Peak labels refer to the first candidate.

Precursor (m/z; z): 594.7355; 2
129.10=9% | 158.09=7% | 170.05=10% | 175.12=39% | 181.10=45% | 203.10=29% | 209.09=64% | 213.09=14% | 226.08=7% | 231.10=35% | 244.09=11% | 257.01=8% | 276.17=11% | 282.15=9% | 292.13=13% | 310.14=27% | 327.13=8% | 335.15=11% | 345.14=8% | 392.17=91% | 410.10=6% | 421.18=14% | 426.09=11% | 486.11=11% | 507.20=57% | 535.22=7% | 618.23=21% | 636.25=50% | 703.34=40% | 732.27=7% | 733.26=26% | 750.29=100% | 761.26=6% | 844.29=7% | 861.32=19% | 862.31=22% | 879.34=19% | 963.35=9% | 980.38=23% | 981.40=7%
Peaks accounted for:
  175.12 y1 +R
  335.15 y2 +C(cam)
  392.17 y3 +G
  507.20 y4 +D
  636.25 y5 +E
  750.29 y6 +N
  879.34 y7 +E
  980.38 y8 +T
  209.09 b2 +(pyro)-QP
  310.14 b3 +T
  158.09 y1-NH3
  618.23 y5-H2O
  732.27 y6-H2O
  733.26 y6-NH3
  861.32 y7-H2O
  862.31 y7-NH3
  963.35 y8-NH3
  292.13 b3-H2O
  421.18 b4-H2O
  535.22 b5-H2O
  181.10 a2
  282.15 a3
  203.10 TE-CO internal
  213.09 TE-H2O internal
  226.08 EN-H2O internal
  231.10 TE internal
  244.09 EN internal
  327.13 TEN-H2O internal
  345.14 TEN internal
Suggested sequence: (pyro)-QPTENEDGC(cam)R (very high, 99%)
Modifications: cyclisation to pyroglutamate on the N-terminus and carbamidomethylation on C9
Molecular formula: C45H69N15O21S
Precursor error: +4.3 ppm
Share of listed intensity explained: 86%
Bonds covered: 8 of 9
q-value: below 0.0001

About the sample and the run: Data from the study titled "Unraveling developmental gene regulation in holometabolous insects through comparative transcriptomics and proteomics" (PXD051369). Sample from Bombyx mori. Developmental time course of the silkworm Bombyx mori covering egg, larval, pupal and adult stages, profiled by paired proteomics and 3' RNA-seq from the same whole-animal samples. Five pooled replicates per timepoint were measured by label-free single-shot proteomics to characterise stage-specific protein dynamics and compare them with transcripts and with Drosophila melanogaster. Sample details: material: whole animal; time: egg, freshly laid (white); stage: egg. Digestion protease: trypsin. Fragmentation by HCD; spectra measured on Orbitrap Exploris 480.